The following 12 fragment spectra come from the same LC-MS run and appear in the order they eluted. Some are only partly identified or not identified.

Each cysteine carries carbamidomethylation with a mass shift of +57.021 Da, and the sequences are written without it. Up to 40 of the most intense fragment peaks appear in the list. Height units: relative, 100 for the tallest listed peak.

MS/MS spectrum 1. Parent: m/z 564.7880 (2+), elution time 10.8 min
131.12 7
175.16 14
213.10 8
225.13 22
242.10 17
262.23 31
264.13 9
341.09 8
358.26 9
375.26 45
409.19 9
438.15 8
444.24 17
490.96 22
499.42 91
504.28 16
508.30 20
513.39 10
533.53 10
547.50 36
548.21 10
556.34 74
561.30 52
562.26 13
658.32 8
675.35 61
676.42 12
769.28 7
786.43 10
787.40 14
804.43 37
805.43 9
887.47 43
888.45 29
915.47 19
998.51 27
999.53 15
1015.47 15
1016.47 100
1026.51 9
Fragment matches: 175.16 = y1, 262.23 = y2, 375.26 = y3, 504.28 = y4, 561.30 = y5, 675.35 = y6, 804.43 = y7, 887.47 = y8, 444.24 = y8^2, 1015.47 = y9, 508.30 = y9^2, 242.10 = b2, 358.26 = y3-NH3, 658.32 = y6-NH3, 786.43 = y7-H2O, 787.40 = y7-NH3, 998.51 = y9-NH3, 499.42 = y9-H2O^2, 225.13 = b2-NH3, 562.26 = y5 13C, 676.42 = y6 13C, 805.43 = y7 13C, 888.45 = y8 13C, 999.53 = y9-NH3 13C
Best candidate: LQT[Dehydrated]ENGELSR
Conf.: good
Calculated mass: 1127.5571 Da; Share of listed intensity explained: 64%; Backbone bonds with an ion: 9 of 9; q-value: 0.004; Species: Homo sapiens; Precursor neutral mass: 1127.561 Da

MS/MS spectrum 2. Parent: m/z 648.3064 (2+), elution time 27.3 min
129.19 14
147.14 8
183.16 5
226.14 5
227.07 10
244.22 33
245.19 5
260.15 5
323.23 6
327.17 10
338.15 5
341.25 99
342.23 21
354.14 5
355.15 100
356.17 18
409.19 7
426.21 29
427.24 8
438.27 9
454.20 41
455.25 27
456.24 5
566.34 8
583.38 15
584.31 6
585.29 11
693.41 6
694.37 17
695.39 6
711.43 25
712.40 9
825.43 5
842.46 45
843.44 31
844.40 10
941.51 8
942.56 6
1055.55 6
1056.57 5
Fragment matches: 147.14 = y1, 244.22 = y2, 341.25 = y3, 455.25 = y4, 583.38 = y5, 711.43 = y6, 842.46 = y7, 941.51 = y8, 227.07 = b2, 355.15 = b3, 454.20 = b4, 585.29 = b5, 129.19 = y1-H2O, 226.14 = y2-H2O, 323.23 = y3-H2O, 438.27 = y4-NH3, 566.34 = y5-NH3, 693.41 = y6-H2O, 694.37 = y6-NH3, 825.43 = y7-NH3, 338.15 = b3-NH3, 327.17 = a3, 426.21 = a4, 356.17 = b3 13C, 456.24 = y4 13C, 584.31 = y5 13C, 712.40 = y6 13C, 843.44 = y7 13C
Best candidate: ED[Dehydrated]QVMQQNPPK
Conf.: fair
Other contenders: E[Dehydrated]DQVMQQNPPK (speculative)
Too few site-determining ions to place the modification firmly.
Species: Homo sapiens; Precursor neutral mass: 1294.598 Da

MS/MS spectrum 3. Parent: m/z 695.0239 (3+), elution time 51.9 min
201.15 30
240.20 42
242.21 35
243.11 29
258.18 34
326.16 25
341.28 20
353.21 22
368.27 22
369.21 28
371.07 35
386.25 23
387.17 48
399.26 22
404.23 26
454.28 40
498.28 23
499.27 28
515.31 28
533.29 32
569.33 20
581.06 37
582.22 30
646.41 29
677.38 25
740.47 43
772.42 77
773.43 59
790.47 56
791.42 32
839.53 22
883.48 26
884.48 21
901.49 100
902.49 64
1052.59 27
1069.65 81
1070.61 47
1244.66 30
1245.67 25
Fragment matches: 404.23 = y3, 533.29 = y4, 646.41 = y5, 790.47 = y7, 901.49 = y8, 1244.66 = y11, 242.21 = b2, 740.47 = b6, 371.07 = b6^2, 839.53 = b7, 1069.65 = b9, 386.25 = y3-H2O, 515.31 = y4-H2O, 772.42 = y7-H2O, 883.48 = y8-H2O, 1052.59 = b9-NH3, 791.42 = y7 13C, 902.49 = y8 13C, 1070.61 = b9 13C, 1245.67 = y11 13C
Best candidate: IKLEQQVDDLE[Dehydrated]GSLEQEK
Conf.: fair
Other contenders: IKLEQQVDDLEGS[Dehydrated]LEQEK (speculative)
Too few site-determining ions to place the modification firmly.
Precursor neutral mass: 2082.050 Da

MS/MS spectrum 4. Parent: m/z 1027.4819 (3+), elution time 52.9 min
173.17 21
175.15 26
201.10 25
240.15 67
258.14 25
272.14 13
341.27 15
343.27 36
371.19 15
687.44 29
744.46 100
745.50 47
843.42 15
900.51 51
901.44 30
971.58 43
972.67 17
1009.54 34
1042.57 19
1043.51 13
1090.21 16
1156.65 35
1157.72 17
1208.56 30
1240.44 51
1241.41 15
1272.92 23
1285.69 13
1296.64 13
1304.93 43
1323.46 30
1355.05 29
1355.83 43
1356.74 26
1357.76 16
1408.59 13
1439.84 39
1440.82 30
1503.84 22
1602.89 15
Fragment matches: 175.15 = y1, 687.44 = y7, 744.46 = y8, 843.42 = y9, 900.51 = y10, 971.58 = y11, 1042.57 = y12, 1156.65 = y13, 1285.69 = y14, 1503.84 = y16, 1602.89 = y17, 1090.21 = y21^2, 1240.44 = y24^2, 1304.93 = y25^2, 1355.83 = y26^2, 201.10 = b2, 258.14 = b3, 371.19 = b4, 240.15 = b3-H2O, 173.17 = a2, 343.27 = a4, 1272.92 = b25-H2O^2 or b25-NH3^2, 745.50 = y8 13C, 901.44 = y10 13C, 972.67 = y11 13C, 1043.51 = y12 13C, 1157.72 = y13 13C
Best candidate: VTGLTEGN[Deamidated]EYEFHVM[Oxidation]AENAAGVGPASGISR
Conf.: speculative
Precursor neutral mass: 3079.424 Da

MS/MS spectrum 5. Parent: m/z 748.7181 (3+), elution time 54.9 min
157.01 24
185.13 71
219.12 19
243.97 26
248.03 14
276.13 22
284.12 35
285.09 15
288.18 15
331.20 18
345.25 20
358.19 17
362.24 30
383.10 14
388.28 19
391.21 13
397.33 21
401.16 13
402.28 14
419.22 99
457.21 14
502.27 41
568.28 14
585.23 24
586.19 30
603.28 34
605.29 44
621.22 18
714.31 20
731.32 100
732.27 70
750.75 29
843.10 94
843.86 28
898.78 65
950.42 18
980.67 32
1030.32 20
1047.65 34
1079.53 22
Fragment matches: nothing assigned
Best candidate: unassigned
Precursor neutral mass: 2243.132 Da

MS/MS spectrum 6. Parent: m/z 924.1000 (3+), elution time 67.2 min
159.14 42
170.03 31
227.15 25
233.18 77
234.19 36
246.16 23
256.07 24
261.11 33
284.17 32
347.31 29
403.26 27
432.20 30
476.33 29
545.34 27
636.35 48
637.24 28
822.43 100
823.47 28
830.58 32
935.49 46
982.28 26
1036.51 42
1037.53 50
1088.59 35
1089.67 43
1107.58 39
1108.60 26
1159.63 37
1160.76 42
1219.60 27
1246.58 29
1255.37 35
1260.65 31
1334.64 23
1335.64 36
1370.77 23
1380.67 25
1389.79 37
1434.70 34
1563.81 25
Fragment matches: 234.19 = y2, 347.31 = y3, 476.33 = y4, 636.35 = y5, 822.43 = y6, 935.49 = y7, 1036.51 = y8, 1107.58 = y9, 1380.67 = y12, 1255.37 = y22^2, 261.11 = b2, 1089.67 = b9, 545.34 = b9^2, 1246.58 = y22-H2O^2, 233.18 = a2, 159.14 = immonium W, 823.47 = y6 13C, 1108.60 = y9 13C
Best candidate: FIEGLRN[Deamidated]EEATEGDTATLWCELSK
Conf.: speculative
Other contenders: FIEGLRNEEATEGDTATLWCELSK with an M+1 precursor (speculative)
The 1 Da shift has two readings: isotope or deamidation.
Precursor neutral mass: 2769.278 Da

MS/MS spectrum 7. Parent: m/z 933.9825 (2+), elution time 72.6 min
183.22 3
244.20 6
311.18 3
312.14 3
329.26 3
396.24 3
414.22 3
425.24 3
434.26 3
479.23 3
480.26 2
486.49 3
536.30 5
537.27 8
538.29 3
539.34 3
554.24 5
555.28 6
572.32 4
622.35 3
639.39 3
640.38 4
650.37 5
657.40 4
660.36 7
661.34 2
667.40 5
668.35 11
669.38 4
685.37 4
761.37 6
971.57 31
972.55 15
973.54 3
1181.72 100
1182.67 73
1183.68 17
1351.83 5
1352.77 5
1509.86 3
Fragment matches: 434.26 = y3, 660.36 = y5, 761.37 = y6, 971.57 = y8, 486.49 = y8^2, 1181.72 = y10, 1351.83 = y12, 1509.86 = y14, 244.20 = b2, 414.22 = b4, 572.32 = b6, 685.37 = b7, 396.24 = b4-H2O, 554.24 = b6-H2O, 555.28 = b6-NH3, 667.40 = b7-H2O, 668.35 = b7-NH3, 329.26 = a3, 657.40 = a7, 661.34 = y5 13C, 669.38 = b7-NH3 13C, 972.55 = y8 13C, 1182.67 = y10 13C, 1352.77 = y12 13C
Best candidate: ENLGTGIPIPITPEMQR with an M+1 precursor
Conf.: good
Calculated mass: 1864.9717 Da; Share of listed intensity explained: 81%; Backbone bonds with an ion: 10 of 16; Species: Homo sapiens; Precursor neutral mass: 1865.950 Da (M+1 peak)

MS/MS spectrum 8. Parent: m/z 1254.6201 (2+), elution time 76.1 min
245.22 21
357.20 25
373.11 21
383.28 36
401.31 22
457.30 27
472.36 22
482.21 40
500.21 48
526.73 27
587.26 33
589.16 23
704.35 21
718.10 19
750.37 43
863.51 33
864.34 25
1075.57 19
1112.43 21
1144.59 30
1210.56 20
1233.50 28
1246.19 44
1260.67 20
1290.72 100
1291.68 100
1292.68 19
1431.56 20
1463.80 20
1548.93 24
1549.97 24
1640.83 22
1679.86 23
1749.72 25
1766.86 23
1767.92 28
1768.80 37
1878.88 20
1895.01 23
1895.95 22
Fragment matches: 587.26 = y5, 750.37 = y6, 863.51 = y7, 1290.72 = y11, 1548.93 = y13, 1679.86 = y14, 1766.86 = y15, 1895.95 = y16, 500.21 = b5, 457.30 = y4-NH3, 1878.88 = y16-NH3, 482.21 = b5-H2O, 401.31 = a4, 472.36 = a5, 1291.68 = y11 13C, 1549.97 = y13 13C, 1767.92 = y15 13C
Best candidate: LVESAIQ[Deamidated]SMEEPQMALYLQQAK
Conf.: tentative
Other contenders: LVESAIQSMEEPQ[Deamidated]MALYLQQAK (speculative); LVESAIQSMEEPQMALYLQQAK with an M+1 precursor (speculative)
Precursor neutral mass: 2507.226 Da

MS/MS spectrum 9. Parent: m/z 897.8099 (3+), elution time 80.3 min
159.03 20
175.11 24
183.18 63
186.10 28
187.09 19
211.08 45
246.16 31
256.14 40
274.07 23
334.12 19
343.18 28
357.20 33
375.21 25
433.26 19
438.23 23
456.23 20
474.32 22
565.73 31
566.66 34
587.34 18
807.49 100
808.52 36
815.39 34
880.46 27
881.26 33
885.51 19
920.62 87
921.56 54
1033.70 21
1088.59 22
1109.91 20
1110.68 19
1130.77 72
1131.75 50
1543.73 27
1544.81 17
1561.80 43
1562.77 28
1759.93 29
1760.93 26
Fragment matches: 375.21 = y3, 587.34 = y5, 807.49 = y7, 920.62 = y8, 1033.70 = y9, 1130.77 = y10, 565.73 = y10^2, 1759.93 = y17, 880.46 = y17^2, 175.11 = b2, 274.07 = b3, 1561.80 = b16, 357.20 = y3-H2O, 256.14 = b3-H2O, 343.18 = b4-H2O, 1543.73 = b16-H2O, 246.16 = y2 or a3, 456.23 = b5-H2O or y4-H2O, 474.32 = y4 or b5, 1109.91 = y21^2 or b22^2, 159.03 = immonium W, 808.52 = y7 13C, 921.56 = y8 13C, 1131.75 = y10 13C, 1544.81 = b16-H2O 13C, 1562.77 = b16 13C, 1760.93 = y17 13C
Best candidate: SSVSLSWGKPAYD[Dehydrated]GGSPIIGYLVEVK
Conf.: speculative
Other contenders: SSVS[Dehydrated]LSWGKPAYDGGSPIIGYLVEVK (speculative); SSVSLSWGKPAYDGGS[Dehydrated]PIIGYLVEVK (speculative)
Too few site-determining ions to place the modification firmly.
Precursor neutral mass: 2690.408 Da

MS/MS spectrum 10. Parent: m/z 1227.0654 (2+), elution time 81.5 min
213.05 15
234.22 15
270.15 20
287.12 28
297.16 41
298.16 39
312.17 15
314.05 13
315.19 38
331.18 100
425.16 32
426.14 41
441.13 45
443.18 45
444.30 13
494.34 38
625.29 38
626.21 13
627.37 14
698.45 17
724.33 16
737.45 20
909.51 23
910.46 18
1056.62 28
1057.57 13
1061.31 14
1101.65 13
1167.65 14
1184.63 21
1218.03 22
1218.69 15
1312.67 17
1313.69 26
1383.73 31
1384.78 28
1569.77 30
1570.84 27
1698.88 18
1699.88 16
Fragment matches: 234.22 = y2, 331.18 = y3, 494.34 = y4, 625.29 = y5, 724.33 = y6, 909.51 = y9, 1056.62 = y10, 1184.63 = y11, 1313.69 = y12, 1570.84 = y14, 1699.88 = y15, 315.19 = b2, 443.18 = b3, 1167.65 = y11-NH3, 297.16 = b2-H2O, 425.16 = b3-H2O, 426.14 = b3-NH3, 737.45 = b6-NH3, 287.12 = a2, 627.37 = a5, 1218.03 = parent-H2O^2, 444.30 = b3 13C, 626.21 = y5 13C, 910.46 = y9 13C, 1057.57 = y10 13C
Best candidate: QWQPDVEWAQ[Deamidated]QFGGAVMYPSK
Conf.: tentative
Other contenders: QWQPDVEWAQQFGGAVMYPSK with an M+1 precursor (speculative)
The 1 Da shift has two readings: isotope or deamidation.
Species: Homo sapiens; Precursor neutral mass: 2452.116 Da

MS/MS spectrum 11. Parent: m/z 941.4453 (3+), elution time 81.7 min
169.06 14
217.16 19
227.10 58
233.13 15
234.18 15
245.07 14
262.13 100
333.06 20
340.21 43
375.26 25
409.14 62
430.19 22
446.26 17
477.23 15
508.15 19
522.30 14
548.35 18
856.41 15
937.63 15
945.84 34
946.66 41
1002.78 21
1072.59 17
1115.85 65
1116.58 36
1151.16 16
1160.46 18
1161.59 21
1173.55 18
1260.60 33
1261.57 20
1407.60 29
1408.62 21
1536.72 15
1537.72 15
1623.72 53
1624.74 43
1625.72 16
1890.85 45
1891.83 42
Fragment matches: 430.19 = y4, 856.41 = y8, 1173.55 = y11, 1260.60 = y12, 1407.60 = y13, 1536.72 = y14, 1623.72 = y15, 1890.85 = y18, 945.84 = y18^2, 1002.78 = y19^2, 1115.85 = y21^2, 1151.16 = y22^2, 262.13 = b2, 409.14 = b3, 522.30 = b4, 245.07 = b2-NH3, 1072.59 = y10 or a10, 1261.57 = y12 13C, 1408.62 = y13 13C, 1537.72 = y14 13C, 1624.74 = y15 13C, 1891.83 = y18 13C
Best candidate: FNFLAPELPAVSEFSTSETMGHSAD[Dehydrated]R
Conf.: tentative
Other contenders: FNFLAPELPAVSEFSTSETMGHS[Dehydrated]ADR (speculative)
Too few site-determining ions to place the modification firmly.
Precursor neutral mass: 2821.314 Da

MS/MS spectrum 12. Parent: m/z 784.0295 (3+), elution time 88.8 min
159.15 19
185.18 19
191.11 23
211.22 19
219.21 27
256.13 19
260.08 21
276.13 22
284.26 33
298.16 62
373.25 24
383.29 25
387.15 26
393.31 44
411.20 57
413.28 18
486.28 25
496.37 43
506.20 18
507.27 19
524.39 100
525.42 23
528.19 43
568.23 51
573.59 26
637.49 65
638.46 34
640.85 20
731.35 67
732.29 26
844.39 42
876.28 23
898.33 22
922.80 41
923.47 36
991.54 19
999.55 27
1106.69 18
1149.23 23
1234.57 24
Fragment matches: 276.13 = y2, 568.23 = y4, 731.35 = y5, 844.39 = y6, 991.54 = y7, 496.37 = y7^2, 1234.57 = y9, 219.21 = b2, 387.15 = y3-H2O, 191.11 = a2, 159.15 = immonium W, 732.29 = y5 13C
Best candidate: AFQPWEDIQENFLYYEEK with an M+1 precursor
Conf.: good
Calculated mass: 2348.0637 Da; Share of listed intensity explained: 30%; Backbone bonds with an ion: 7 of 17; Species: Homo sapiens; Precursor neutral mass: 2349.067 Da (M+1 peak)

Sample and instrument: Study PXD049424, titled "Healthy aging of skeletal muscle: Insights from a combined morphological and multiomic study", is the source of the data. The sample comes from Homo sapiens. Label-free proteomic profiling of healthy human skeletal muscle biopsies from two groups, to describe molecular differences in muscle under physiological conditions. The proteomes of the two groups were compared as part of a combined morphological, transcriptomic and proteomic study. Proteins were cut into peptides with trypsin. For these measurements the instrument was Orbitrap Fusion Lumos and fragmentation was done by HCD. The fragment scans are low resolution (about ±0.5 m/z).